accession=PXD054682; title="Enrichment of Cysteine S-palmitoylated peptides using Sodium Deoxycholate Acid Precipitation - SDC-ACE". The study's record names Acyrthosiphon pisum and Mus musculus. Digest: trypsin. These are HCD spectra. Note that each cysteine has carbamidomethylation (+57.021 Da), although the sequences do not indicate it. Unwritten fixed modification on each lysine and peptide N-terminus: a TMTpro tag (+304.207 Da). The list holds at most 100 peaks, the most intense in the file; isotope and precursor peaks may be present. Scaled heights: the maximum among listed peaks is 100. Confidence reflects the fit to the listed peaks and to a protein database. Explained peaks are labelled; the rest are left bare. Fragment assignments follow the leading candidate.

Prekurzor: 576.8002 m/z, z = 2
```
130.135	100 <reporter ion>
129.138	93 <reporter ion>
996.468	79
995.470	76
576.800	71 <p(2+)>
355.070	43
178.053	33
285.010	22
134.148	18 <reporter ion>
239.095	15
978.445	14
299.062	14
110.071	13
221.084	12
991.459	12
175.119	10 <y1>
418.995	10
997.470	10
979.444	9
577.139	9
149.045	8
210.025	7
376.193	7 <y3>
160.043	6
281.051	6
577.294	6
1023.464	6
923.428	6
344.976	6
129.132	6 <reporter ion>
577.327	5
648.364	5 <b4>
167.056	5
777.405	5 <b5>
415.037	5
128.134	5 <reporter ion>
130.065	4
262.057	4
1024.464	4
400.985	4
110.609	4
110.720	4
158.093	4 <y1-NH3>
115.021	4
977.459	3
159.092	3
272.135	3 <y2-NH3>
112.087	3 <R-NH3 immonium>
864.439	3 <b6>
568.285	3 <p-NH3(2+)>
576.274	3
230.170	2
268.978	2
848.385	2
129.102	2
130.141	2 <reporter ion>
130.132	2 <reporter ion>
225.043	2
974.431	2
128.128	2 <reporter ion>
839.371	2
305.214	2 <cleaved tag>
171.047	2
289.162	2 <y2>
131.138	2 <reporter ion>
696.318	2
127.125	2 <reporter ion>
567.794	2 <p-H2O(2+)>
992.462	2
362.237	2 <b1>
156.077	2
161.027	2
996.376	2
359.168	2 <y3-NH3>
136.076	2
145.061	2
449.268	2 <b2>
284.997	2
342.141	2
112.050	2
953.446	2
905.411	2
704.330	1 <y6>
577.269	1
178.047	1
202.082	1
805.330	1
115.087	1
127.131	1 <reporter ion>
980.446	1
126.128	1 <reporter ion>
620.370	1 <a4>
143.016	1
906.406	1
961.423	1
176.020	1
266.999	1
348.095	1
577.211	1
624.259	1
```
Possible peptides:
1. GSQAESNR (90%)
Explained intensity: 41%
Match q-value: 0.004
From protein: Long-chain fatty acid transport protein 5 (Slc27a5, Q4LDG0)
Position in protein: 509-516
Taxon: Mus musculus
Observed mass: 1151.586 Da